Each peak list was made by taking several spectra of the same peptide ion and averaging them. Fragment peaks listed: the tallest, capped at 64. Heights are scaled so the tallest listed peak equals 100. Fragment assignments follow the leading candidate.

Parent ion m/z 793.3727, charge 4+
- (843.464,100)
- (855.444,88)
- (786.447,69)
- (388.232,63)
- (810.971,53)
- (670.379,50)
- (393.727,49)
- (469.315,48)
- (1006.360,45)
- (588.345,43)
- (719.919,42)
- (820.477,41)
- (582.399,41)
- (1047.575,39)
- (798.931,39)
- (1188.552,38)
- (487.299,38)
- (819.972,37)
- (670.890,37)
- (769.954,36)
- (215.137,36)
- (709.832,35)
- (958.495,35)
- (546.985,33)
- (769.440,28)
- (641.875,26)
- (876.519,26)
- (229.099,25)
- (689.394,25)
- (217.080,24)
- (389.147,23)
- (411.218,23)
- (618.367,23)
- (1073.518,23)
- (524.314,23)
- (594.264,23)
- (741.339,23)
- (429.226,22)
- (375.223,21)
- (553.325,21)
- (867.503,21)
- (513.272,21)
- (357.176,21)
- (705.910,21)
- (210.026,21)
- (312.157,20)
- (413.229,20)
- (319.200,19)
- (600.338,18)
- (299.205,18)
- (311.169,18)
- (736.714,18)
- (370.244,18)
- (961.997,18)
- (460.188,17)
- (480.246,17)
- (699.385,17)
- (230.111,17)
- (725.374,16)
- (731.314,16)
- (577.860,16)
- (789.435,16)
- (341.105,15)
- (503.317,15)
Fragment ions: 855.444 -> y15++; 1006.360 -> b9; 389.147 -> b3; 375.223 -> y3; 961.997 -> y17++; 460.188 -> b4; 503.317 -> y4
Rank 1: LC(cam)DAAC(cam)EGELENVPMVTTESGLQYKDIK
Confidence in the match: probable
Modified residues: carbamidomethylation on C2 and carbamidomethylation on C6
Elemental formula: C133H216N34O49S3
Theoretical neutral mass: 3169.4618 Da
Residues whose order the peaks leave open: L1-D3, A5-E9, L10-E11, N12-V13, P14-Y24, D26-K28

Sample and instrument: The sample originates from Zea mays. Ion dissociation was performed by CID.